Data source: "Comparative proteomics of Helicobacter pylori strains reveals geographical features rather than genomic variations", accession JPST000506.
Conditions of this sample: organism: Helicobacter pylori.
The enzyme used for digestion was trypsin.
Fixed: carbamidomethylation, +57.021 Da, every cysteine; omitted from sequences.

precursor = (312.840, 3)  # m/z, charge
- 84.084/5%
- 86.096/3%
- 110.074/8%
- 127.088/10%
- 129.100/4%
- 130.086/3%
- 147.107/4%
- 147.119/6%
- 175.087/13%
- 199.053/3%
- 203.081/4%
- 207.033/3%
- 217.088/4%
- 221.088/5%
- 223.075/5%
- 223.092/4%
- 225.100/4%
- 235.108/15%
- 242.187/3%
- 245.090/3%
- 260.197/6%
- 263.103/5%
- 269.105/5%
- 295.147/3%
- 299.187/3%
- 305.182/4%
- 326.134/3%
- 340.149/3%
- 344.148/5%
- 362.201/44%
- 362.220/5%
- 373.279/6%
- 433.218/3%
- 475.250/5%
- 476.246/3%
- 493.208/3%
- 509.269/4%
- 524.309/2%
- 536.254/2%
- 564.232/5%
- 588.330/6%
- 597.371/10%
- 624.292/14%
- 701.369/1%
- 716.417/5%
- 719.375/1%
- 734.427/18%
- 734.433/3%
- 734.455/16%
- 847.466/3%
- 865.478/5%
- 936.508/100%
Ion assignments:
mz,ion
86.096,imm L/I
129.100,y1-18
130.086,y1-17
175.087,a2
203.081,b2
242.187,y2-18
260.197,y2
299.187,y5(2+)
340.149,b3
373.279,y3
564.232,b5
597.371,y5
716.417,y6-18
734.433,y6
847.466,y7-18
865.478,y7
936.508,precursor
Best candidate: AMHSHILK
Chance of being right: 50%
Other possibilities: AMHSHIIK (50%)
I/L variants: identical fragment masses.
Observed mass: 935.498 Da